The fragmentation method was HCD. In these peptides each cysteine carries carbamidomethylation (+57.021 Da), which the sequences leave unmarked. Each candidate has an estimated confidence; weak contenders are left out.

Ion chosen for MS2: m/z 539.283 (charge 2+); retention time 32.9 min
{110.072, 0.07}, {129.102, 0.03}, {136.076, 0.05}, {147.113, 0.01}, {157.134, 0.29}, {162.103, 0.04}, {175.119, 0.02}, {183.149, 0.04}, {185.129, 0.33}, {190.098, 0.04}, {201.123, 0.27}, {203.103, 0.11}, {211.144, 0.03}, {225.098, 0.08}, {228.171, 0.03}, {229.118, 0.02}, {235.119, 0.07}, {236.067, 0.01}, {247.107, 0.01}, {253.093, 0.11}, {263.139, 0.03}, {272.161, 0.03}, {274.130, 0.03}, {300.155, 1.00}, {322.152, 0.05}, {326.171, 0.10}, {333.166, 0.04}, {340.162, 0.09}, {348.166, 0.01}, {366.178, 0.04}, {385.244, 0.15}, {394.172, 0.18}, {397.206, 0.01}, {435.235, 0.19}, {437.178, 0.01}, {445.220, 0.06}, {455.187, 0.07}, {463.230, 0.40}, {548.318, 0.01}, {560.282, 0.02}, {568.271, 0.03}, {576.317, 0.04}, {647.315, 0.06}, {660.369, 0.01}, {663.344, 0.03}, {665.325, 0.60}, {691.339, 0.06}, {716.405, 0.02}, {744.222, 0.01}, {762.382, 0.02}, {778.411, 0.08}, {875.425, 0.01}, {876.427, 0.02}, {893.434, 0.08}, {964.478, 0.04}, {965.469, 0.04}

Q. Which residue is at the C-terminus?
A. The residue is serine (S).

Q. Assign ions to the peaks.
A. y2 +PS (203.10), y3 +H (340.16), y4 +D (455.19), y5 +I (568.27), y6 +P (665.33), y6²⁺ (333.17), y7 +I (778.41), y8 +D (893.43), y9 +A (964.48), b2 +IA (185.13), b3 +D (300.16), y3-H2O (322.15), y4-H2O (437.18), y6-H2O (647.32), y8-H2O (875.43), a2 (157.13), a3 (272.16), internal IP-CO (183.15), internal DI-CO (201.12), internal IP (211.14), internal DH-CO (225.10), internal DI (229.12), internal HP (235.12), internal DH (253.09), internal DIP (326.17), internal IDH (366.18), internal ADIP (397.21), internal PIDH (463.23), internal PIDHP (560.28), imm. H (110.07)

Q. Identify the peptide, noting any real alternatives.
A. IADIPIDHPS
ID confidence: 0.99
Runners-up: nothing close

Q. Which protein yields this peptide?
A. Smad nuclear-interacting protein 1 (SNIP1, Q8TAD8), residues 289 to 298.

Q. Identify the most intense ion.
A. m/z 300.155 represents b3, namely the first 3 residues (IAD), charge 1+.

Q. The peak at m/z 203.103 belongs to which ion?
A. m/z 203.103 represents y2, namely the last 2 residues (PS), charge 1+.